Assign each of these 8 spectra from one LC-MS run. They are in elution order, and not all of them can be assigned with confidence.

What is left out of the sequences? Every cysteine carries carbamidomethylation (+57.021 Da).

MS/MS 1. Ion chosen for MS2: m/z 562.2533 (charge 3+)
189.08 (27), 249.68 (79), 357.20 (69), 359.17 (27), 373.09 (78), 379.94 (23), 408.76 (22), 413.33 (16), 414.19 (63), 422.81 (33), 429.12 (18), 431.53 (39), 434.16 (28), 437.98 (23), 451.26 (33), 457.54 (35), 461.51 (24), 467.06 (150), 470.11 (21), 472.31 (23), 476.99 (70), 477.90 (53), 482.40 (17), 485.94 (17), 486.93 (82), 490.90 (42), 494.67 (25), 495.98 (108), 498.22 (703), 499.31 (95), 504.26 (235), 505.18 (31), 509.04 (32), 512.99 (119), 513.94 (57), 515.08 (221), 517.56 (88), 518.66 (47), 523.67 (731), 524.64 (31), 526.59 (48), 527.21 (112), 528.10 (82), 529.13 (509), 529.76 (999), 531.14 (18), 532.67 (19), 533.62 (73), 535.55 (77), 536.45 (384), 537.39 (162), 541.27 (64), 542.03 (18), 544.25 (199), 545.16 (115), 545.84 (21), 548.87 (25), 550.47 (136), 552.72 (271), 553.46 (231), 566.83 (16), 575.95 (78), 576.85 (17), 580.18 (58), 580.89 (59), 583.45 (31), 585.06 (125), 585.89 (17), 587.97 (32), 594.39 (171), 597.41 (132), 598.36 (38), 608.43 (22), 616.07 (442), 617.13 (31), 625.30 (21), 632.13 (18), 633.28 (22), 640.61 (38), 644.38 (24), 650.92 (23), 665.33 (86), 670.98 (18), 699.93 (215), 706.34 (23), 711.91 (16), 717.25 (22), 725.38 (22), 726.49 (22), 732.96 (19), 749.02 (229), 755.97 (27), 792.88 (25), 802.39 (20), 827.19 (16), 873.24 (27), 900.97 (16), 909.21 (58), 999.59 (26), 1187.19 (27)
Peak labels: 498.22 [y4+]; 597.41 [y5+]; 725.38 [y6+]; 616.07 [y11++]; 665.33 [y12++]; 749.02 [y13++]; 189.08 [b2+]; 706.34 [b7+]; 873.24 [b8+]; 594.39 [b11++]; 755.97 [b14++]; 357.20 [b4-H3PO4+]; 414.19 [b5-H3PO4+]; 495.98 [b10-H3PO4++]; 529.76 [precursor-H3PO4+++]; 499.31 [y4+ iso1]; 598.36 [y5+ iso1]
Proposed sequence: TSS(ph)VGGHS(ph)SQVPLLR
Match confidence: tentative
Competing matches: TSS(ph)VGGHSS(ph)QVPLLR, speculative
Localization is not certain.
Organism: Mus musculus; Observed mass: 1683.738 Da

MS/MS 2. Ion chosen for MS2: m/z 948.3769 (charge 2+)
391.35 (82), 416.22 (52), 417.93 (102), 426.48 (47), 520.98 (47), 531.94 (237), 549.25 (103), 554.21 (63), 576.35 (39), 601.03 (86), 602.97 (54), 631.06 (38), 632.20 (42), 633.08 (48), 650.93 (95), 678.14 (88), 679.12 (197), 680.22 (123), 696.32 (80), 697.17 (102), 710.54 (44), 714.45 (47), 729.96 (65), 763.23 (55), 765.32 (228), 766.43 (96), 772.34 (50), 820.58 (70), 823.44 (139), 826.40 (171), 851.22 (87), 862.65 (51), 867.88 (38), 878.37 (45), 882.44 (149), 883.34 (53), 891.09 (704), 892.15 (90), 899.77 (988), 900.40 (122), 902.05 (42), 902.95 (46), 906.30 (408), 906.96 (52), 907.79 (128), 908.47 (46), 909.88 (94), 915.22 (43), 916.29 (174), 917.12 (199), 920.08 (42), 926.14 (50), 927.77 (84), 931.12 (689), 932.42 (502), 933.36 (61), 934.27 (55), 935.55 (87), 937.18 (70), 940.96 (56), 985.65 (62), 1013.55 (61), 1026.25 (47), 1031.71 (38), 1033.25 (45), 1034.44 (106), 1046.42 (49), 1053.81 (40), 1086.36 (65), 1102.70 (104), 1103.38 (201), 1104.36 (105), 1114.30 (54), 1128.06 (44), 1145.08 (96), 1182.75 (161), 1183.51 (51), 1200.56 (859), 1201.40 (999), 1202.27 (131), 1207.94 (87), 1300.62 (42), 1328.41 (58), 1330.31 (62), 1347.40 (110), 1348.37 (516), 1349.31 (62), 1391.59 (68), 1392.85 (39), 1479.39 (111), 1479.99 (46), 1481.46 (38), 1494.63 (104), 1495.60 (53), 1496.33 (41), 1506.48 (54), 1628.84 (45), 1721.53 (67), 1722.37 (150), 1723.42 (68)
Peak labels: 391.35 [y3+]; 554.21 [y4+]; 765.32 [y6+]; 932.42 [y7+]; 1046.42 [y8+]; 1103.38 [y9+]; 1200.56 [y10+]; 601.03 [y10++]; 1347.40 [y11+]; 1494.63 [y12+]; 549.25 [b5+]; 696.32 [b6+]; 1721.53 [b15+]; 915.22 [y7-NH3+]; 1086.36 [y9-NH3+]; 678.14 [b6-H2O+]; 679.12 [b6-NH3+]; 1033.25 [b10-H3PO4+]; 1114.30 [b10-NH3+]; 899.77 [precursor-H3PO4++]; 766.43 [y6+ iso1]; 933.36 [y7+ iso1]; 1104.36 [y9+ iso1]
Proposed sequence: MNGVM(ox)FPGNS(ph)PNYTDR
Match confidence: fair
Competing matches: M(ox)NGVMFPGNS(ph)PNYTDR, speculative
Localization is not certain.
Organism: Mus musculus; Observed mass: 1894.739 Da

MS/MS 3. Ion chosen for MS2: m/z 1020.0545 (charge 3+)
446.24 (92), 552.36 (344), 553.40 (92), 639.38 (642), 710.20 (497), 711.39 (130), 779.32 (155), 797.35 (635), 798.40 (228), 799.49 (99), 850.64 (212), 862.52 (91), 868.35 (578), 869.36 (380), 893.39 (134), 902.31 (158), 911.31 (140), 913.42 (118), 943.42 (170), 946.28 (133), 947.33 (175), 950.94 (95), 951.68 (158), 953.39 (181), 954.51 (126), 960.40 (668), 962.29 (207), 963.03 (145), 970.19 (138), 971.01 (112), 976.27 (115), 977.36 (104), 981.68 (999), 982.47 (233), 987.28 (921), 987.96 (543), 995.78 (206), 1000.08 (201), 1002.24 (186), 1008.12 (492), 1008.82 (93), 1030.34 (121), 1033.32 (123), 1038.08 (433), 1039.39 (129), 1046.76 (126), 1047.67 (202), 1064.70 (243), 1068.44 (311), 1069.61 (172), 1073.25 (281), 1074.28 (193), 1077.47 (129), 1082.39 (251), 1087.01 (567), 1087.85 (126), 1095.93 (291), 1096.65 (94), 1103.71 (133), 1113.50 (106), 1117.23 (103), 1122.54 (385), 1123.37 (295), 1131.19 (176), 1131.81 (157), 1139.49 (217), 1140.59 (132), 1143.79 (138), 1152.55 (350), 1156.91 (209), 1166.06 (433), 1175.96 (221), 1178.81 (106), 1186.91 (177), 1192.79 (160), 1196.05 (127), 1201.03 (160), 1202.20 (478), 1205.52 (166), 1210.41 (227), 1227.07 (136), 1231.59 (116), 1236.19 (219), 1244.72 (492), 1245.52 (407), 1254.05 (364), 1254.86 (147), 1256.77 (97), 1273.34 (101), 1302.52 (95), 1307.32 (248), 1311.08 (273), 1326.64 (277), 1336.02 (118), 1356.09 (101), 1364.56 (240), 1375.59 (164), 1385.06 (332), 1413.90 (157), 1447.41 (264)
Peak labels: 552.36 [y6+]; 639.38 [y7+]; 710.20 [y8+]; 797.35 [y9+]; 868.35 [y10+]; 1068.44 [y12+]; 1139.49 [y13+]; 1008.82 [y20++]; 1073.25 [y21++]; 1256.77 [y24++]; 446.24 [b4+]; 960.40 [b16++]; 995.78 [b17++]; 1039.39 [b18++]; 1095.93 [b19++]; 1210.41 [b22++]; 1254.05 [b23++]; 1311.08 [b25++]; 779.32 [y9-H2O+]; 1087.01 [b19-H2O++]; 1082.39 [b20-H3PO4++]; 1166.06 [b21-H2O++]; 981.68 [y11+ or y28+++]; 1122.54 [b20-H2O++ or y13-NH3+]; 1307.32 [y25++ or b11-NH3+]; 987.28 [precursor-H3PO4+++]; 553.40 [y6+ iso1]; 711.39 [y8+ iso1]; 798.40 [y9+ iso1]; 869.36 [y10+ iso1]; 1069.61 [y12+ iso1]; 1140.59 [y13+ iso1]
Proposed sequence: DSQDTS(ph)AEQS(ph)DHDDEVASLASASGGFGSK
Match confidence: tentative
Competing matches: DSQDT(ph)SAEQS(ph)DHDDEVASLASASGGFGSK, speculative; DSQDT(ph)S(ph)AEQSDHDDEVASLASASGGFGSK, speculative; DS(ph)QDTSAEQS(ph)DHDDEVASLASASGGFGSK, speculative
Localization is not certain.
Organism: Mus musculus; Observed mass: 3057.142 Da

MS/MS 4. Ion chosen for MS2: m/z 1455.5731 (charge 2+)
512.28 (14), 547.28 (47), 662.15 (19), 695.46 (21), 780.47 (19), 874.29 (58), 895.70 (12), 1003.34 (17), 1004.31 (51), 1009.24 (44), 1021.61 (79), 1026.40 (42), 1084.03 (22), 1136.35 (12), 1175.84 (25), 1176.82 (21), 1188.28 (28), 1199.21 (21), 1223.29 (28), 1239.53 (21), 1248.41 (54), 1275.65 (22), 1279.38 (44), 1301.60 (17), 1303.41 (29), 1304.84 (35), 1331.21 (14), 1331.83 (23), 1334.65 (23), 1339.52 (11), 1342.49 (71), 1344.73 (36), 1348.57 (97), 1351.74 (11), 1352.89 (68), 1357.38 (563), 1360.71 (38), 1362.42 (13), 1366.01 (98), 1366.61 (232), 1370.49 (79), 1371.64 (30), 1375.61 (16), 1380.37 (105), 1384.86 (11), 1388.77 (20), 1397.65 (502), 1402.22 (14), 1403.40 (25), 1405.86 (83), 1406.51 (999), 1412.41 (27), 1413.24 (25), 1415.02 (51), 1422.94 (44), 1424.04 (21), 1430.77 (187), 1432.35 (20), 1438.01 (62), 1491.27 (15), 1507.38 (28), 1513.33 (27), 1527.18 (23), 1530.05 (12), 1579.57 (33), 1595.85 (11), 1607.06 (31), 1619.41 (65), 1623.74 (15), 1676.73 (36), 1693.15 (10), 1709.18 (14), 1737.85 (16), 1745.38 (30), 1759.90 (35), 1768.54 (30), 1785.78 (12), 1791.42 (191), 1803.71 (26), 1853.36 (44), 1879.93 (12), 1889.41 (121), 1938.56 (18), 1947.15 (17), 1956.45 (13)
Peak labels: 547.28 [y5+]; 874.29 [y8+]; 1021.61 [y9+]; 1380.37 [y12+]; 1579.57 [y14+]; 1803.71 [y16+]; 1889.41 [b17+]; 1004.31 [y9-NH3+]; 1248.41 [y23-H3PO4++]; 1009.24 [b10-H3PO4+]; 1432.35 [b14-H3PO4+]; 1513.33 [b14-NH3+]; 1676.73 [b16-H3PO4+]; 1791.42 [b17-H3PO4+]; 1938.56 [b18-H3PO4+]; 1303.41 [a12+]; 1406.51 [precursor-H3PO4++]
Proposed sequence: MGQAGS(ph)TIS(ph)NSHAQPFDFPDDSQNAK
Match confidence: tentative
Competing matches: MGQAGST(ph)IS(ph)NSHAQPFDFPDDSQNAK, speculative; MGQAGS(ph)TISNS(ph)HAQPFDFPDDSQNAK, speculative; MGQAGS(ph)T(ph)ISNSHAQPFDFPDDSQNAK, speculative
Localization is not certain.
Observed mass: 2909.132 Da

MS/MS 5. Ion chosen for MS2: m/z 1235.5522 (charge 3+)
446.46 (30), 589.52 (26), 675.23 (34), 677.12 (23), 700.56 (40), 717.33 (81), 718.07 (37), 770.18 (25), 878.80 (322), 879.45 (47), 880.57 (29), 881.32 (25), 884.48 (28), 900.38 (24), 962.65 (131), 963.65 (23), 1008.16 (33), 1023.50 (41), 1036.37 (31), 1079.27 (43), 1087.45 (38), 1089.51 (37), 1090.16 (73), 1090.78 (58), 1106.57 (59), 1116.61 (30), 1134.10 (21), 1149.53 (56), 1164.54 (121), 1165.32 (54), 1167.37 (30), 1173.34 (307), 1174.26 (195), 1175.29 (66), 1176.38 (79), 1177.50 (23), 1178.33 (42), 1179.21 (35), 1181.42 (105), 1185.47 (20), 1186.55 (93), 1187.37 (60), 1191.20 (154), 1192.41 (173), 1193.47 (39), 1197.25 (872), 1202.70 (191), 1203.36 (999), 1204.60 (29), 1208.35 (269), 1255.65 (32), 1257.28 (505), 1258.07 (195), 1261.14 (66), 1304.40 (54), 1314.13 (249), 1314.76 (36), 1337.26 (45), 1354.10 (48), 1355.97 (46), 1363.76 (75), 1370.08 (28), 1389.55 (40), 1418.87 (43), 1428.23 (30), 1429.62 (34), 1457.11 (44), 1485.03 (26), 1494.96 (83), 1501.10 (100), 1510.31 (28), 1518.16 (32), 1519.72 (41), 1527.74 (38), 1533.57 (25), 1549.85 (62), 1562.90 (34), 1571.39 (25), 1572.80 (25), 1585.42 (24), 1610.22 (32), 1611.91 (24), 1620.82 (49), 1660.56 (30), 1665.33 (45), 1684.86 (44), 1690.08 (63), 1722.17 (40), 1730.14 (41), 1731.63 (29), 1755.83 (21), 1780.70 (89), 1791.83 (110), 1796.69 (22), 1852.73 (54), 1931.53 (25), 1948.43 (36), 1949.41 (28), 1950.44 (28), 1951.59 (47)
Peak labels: 717.33 [y6+]; 1176.38 [y10+]; 1755.83 [y15+]; 878.80 [y15++]; 962.65 [y17++]; 1089.51 [y19++]; 1173.34 [y21++]; 1257.28 [y22++]; 1519.72 [y27++]; 1620.82 [y29++]; 1181.42 [y32+++]; 1192.41 [b11+]; 1494.96 [b27++]; 1730.14 [b31++]; 1208.35 [y22-H3PO4++]; 1429.62 [b14-H3PO4+]; 1780.70 [b17-H3PO4+]; 1023.50 [b20-H3PO4++]; 1087.45 [b21-H3PO4++]; 1164.54 [y21-H2O++ or a11+]; 1203.36 [precursor-H3PO4+++]; 1177.50 [y10+ iso1]; 1193.47 [b11+ iso1]
Proposed sequence: YETASDAIEVIS(ph)PASS(ph)PAPPQEKPQAYQPDMVK
Match confidence: fair
Competing matches: YETASDAIEVIS(ph)PAS(ph)SPAPPQEKPQAYQPDMVK, speculative; YETASDAIEVISPAS(ph)S(ph)PAPPQEKPQAYQPDMVK, speculative
Localization is not certain.
Organism: Mus musculus; Observed mass: 3703.635 Da

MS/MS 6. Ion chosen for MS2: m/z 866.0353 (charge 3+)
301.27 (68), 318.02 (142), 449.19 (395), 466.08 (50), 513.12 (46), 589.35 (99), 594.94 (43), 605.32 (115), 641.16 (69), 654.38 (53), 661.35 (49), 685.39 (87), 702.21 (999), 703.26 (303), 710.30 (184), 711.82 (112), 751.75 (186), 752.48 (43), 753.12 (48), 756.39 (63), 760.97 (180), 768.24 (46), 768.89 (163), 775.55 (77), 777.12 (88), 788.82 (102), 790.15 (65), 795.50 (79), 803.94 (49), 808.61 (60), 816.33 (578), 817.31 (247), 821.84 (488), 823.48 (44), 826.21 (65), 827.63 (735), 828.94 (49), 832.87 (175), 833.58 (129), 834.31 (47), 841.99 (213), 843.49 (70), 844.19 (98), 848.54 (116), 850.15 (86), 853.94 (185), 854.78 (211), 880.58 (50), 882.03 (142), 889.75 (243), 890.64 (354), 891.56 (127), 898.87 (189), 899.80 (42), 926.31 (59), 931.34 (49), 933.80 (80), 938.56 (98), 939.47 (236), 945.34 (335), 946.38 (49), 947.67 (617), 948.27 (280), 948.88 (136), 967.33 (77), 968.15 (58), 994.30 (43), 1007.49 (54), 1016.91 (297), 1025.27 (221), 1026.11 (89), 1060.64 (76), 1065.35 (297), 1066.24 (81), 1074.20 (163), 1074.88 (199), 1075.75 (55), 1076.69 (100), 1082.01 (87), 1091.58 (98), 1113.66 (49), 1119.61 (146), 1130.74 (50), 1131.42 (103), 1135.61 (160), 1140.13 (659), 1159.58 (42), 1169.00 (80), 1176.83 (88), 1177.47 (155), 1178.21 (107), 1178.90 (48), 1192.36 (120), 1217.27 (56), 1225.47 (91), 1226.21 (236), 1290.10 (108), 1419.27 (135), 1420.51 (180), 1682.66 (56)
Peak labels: 318.02 [y3+]; 449.19 [y4+]; 605.32 [y6+]; 702.21 [y7+]; 816.33 [y8+]; 945.34 [y9+]; 1135.61 [y19++]; 513.12 [b4+]; 641.16 [b5+]; 843.49 [b7+]; 760.97 [b12++]; 890.64 [b14++]; 948.27 [b15++]; 1074.88 [b18++]; 1140.13 [b19++]; 1225.47 [b21++]; 661.35 [b11-H3PO4++]; 711.82 [b12-H3PO4++]; 777.12 [b13-H3PO4++]; 1682.66 [b14-H3PO4+]; 841.99 [b14-H3PO4++]; 898.87 [b15-H3PO4++]; 1065.35 [b18-H2O++]; 1119.61 [b20-H3PO4++]; 1176.83 [b21-H3PO4++]; 589.35 [y11++ or b9++]; 1025.27 [b17++ or b18-H3PO4++]; 1177.47 [y11+ or b9+]; 1192.36 [y20++ or b10-H3PO4+]; 833.58 [precursor-H3PO4+++]; 703.26 [y7+ iso1]; 817.31 [y8+ iso1]; 946.38 [y9+ iso1]
Proposed sequence: VNLWKSDS(ph)S(ph)LETMENPGVMGNK
Match confidence: tentative
Competing matches: VNLWKS(ph)DS(ph)SLETMENPGVMGNK, speculative; VNLWKS(ph)DSS(ph)LETMENPGVMGNK, speculative
Localization is not certain.
Organism: Mus musculus; Observed mass: 2595.084 Da

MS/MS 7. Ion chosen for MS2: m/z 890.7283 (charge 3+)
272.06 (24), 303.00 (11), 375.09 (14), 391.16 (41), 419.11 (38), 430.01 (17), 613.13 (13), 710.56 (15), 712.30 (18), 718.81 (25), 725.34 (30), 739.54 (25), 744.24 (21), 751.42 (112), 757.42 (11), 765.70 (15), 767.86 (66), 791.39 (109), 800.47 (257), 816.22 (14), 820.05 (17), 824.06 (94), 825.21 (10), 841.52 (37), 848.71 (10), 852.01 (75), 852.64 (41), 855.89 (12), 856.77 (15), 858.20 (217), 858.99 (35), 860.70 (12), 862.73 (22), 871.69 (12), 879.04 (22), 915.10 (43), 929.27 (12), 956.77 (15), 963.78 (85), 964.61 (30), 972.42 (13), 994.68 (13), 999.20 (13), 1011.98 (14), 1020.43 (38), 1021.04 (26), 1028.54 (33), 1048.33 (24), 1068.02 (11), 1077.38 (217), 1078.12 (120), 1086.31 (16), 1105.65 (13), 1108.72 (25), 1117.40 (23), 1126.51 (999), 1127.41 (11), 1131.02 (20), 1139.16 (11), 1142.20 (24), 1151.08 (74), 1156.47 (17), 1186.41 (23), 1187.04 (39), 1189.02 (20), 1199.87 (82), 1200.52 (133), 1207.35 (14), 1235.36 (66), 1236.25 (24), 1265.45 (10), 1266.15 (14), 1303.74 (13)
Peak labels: 963.78 [y16++]; 1020.43 [y17++]; 1078.12 [y18++]; 1126.51 [y19++]; 824.06 [y21+++]; 419.11 [b4+]; 915.10 [y16-H3PO4++]; 791.39 [y21-H3PO4+++]; 751.42 [b14++ or y19+++]; 1077.38 [b19-H2O++ or y19-H3PO4++]; 858.20 [precursor-H3PO4+++]
Proposed sequence: SLAFPDLSEGS(ph)STEDLFQS(ph)VKPR
Match confidence: speculative
Competing matches: SLAFPDLSEGSS(ph)TEDLFQS(ph)VKPR, speculative; SLAFPDLSEGS(ph)S(ph)TEDLFQSVKPR, speculative; SLAFPDLSEGSST(ph)EDLFQS(ph)VKPR, speculative
Localization is not certain.
Observed mass: 2669.163 Da

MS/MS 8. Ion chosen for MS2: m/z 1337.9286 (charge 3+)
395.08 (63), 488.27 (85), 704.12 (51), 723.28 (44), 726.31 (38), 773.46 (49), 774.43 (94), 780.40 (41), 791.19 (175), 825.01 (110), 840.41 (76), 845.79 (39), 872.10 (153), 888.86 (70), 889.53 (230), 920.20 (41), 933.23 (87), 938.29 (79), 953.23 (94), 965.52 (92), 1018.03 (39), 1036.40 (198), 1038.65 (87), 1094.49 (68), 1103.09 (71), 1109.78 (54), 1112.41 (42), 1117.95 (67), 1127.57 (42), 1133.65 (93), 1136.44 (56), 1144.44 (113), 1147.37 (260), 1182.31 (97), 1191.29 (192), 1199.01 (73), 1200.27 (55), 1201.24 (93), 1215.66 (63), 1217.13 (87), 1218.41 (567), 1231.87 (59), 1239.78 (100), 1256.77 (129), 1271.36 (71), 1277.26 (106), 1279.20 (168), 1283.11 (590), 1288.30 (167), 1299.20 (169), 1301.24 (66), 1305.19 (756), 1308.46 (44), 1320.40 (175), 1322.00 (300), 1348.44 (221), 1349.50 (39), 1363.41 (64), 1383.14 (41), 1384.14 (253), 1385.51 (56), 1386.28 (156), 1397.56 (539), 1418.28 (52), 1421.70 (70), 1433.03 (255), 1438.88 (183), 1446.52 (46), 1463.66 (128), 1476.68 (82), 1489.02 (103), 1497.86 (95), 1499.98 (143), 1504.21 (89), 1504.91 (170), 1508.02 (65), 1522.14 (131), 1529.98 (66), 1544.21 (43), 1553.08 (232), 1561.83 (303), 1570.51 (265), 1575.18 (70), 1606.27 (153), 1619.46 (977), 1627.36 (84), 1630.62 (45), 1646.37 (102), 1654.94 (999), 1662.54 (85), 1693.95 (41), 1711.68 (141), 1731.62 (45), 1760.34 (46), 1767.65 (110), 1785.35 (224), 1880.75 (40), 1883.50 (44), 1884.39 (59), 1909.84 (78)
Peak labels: 1036.40 [y9+]; 845.79 [y14++]; 1191.29 [y21++]; 1397.56 [y25++]; 1433.03 [y26++]; 1497.86 [y27++]; 1561.83 [y28++]; 1619.46 [y29++]; 1654.94 [y30++]; 1711.68 [y31++]; 1785.35 [y32++]; 774.43 [b7+]; 1147.37 [b10+]; 1218.41 [b11+]; 1446.52 [b13+]; 1630.62 [b15+]; 1320.40 [b25++]; 938.29 [y9-H3PO4+]; 840.41 [y15-H3PO4++]; 1199.01 [y22-H3PO4++]; 1384.14 [y26-H3PO4++]; 1553.08 [y28-H2O++]; 1606.27 [y30-H3PO4++]; 1646.37 [y30-H2O++]; 1884.39 [b35-H3PO4++]; 1283.11 [y24-H3PO4++ or y23++]; 1305.19 [precursor-H3PO4+++]
Proposed sequence: DQAQFLADEEAMPALFSALSVSSTERT(ph)PPSSS(ph)EQPK
Match confidence: speculative
Competing matches: DQAQFLADEEAMPALFSALSVSSTERT(ph)PPSS(ph)SEQPK, speculative; DQAQFLADEEAMPALFSALSVSSTERT(ph)PPS(ph)SSEQPK, speculative; DQAQFLADEEAMPALFSALSVSS(ph)TERTPPSSS(ph)EQPK, speculative
Localization is not certain.
Observed mass: 4010.764 Da

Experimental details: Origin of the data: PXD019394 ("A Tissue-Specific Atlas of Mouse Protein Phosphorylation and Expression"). Origin (species): Mus musculus. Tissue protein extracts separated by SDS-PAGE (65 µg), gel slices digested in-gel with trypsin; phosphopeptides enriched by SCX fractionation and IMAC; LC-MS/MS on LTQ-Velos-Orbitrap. Enzyme used for proteolysis: trypsin. The peptide ions were fragmented by CID. Fragment tolerance: 0.5 m/z.